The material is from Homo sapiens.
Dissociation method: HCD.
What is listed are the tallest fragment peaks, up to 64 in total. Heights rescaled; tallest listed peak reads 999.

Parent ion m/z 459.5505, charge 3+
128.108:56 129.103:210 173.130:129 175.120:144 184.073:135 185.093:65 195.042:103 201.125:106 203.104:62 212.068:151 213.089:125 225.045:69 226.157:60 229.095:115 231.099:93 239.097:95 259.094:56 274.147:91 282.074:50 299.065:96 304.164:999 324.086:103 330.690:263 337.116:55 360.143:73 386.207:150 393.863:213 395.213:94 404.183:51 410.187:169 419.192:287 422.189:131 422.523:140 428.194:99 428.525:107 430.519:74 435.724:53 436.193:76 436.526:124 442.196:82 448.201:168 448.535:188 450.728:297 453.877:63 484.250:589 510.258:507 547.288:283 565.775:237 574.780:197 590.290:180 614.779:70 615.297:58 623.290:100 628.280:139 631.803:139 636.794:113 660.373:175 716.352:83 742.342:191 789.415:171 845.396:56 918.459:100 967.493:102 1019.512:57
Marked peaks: 304.164 = y2; 510.258 = y8++; 450.728 = y7-H2O++; 419.192 = y3; 547.288 = y4; 330.690 = y5++; 565.775 = y9-H2O++; 574.780 = y9++; 660.373 = y5; 789.415 = y6; 212.068 = b2-NH3; 386.207 = y6-H2O++; 175.120 = y1; 631.803 = y10++; 213.089 = internal ET-H2O; 229.095 = b2; 623.290 = y10-NH3++; 918.459 = y7; 395.213 = y6++; 231.099 = internal ET; 274.147 = y4++; 360.143 = internal ETE; 453.877 = parent-NH3+++; 203.104 = internal ET-CO; 1019.512 = y8; 259.094 = internal EE
Possible sequences:
* NNETEEIKDER (prob. 0.99)
Precursor error: +5.9 ppm
Matched intensity: 52%
Bonds covered: 10 of 10
Protein match: Fibroleukin (FGL2, Q14314)
Position in protein: 24-34
Precursor neutral mass: 1375.630 Da
Order not fixed by the main ion series: none